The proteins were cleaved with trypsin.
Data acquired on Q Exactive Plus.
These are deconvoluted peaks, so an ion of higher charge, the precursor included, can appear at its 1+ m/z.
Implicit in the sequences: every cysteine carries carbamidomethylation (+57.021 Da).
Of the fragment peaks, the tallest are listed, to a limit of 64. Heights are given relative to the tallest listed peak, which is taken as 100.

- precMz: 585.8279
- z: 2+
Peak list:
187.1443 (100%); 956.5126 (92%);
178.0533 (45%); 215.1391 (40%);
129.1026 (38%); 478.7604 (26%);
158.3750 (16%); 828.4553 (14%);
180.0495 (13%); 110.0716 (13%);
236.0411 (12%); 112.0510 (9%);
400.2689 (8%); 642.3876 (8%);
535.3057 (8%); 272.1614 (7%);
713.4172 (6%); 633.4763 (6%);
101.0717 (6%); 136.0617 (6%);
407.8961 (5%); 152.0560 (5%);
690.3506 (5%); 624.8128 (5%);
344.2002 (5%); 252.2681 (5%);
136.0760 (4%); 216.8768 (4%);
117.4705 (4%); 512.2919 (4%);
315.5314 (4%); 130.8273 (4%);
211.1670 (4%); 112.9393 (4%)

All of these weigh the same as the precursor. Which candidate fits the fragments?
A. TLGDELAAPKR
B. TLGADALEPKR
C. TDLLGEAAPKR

B, sequence TLGADALEPKR. Matching the b and y ions to the spectrum gives 6 for A, 9 for B and 2 for C.

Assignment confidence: confident, 99%
Fragment assignments: 187.1443 a2, 215.1391 b2, 272.1614 b3, 400.2689 y3, 478.7604 y9^2+, 512.2919 y4-NH3, 535.3057 y10^2+, 642.3876 y5, 713.4172 y6, 828.4553 y7, 956.5126 y9